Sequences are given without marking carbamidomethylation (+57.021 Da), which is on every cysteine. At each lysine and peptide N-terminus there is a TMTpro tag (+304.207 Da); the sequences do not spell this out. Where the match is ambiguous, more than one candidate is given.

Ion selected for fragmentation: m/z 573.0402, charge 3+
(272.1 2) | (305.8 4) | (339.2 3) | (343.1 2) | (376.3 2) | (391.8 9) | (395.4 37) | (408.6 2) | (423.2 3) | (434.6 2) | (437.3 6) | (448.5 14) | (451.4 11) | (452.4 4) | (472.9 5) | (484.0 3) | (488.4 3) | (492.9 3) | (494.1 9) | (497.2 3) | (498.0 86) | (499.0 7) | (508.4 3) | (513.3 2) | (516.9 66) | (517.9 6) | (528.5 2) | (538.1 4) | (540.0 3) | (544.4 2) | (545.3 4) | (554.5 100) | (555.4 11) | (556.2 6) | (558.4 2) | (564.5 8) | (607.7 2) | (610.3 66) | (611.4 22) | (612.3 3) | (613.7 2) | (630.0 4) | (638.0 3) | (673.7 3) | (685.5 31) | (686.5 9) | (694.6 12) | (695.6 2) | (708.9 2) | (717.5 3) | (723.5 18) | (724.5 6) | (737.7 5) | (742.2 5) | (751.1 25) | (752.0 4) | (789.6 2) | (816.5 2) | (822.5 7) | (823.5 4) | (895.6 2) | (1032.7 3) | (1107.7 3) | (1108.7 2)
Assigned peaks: b8²⁺ = 554.5 | b7²⁺ = 498.0 | y5 = 610.3 | y9²⁺ = 516.9 | b4 = 685.5 | y5 iso1 = 611.4 | y6 = 723.5 | b6²⁺ = 448.5 | b4 iso1 = 686.5 | b5²⁺ = 391.8 | y7 = 822.5 | y6 iso1 = 724.5 | y7 iso1 = 823.5 | y9 = 1032.7 | b8 = 1107.7 | y2 = 272.1 | a3 = 544.4 | b6 = 895.6 | b8 iso1 = 1108.7 | y4 = 513.3 | b1 = 376.3
Call: APVLPLVLPLQPR - high
Modified residues: only the fixed ones | Elemental formula: C76[13C]7H142N18[15N]2O18 | Precursor mass error: +0.1 ppm | Explained intensity: 66% | Backbone bonds with an ion: 8 of 12 | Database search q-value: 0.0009

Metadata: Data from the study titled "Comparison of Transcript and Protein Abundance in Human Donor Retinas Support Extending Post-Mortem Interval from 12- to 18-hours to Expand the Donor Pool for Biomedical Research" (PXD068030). This sample is of Homo sapiens origin. Sample conditions: material: retina (macular punch inferior to fovea); mixed in multiplex: post-mortem interval 12 h and 18 h, 7 donors; fraction: high pH fraction 33% acetonitrile. Proteins were proteolysed with trypsin. Fragmentation by CID; spectra measured on Orbitrap Eclipse. Expect fragment mass errors of up to 0.5 m/z.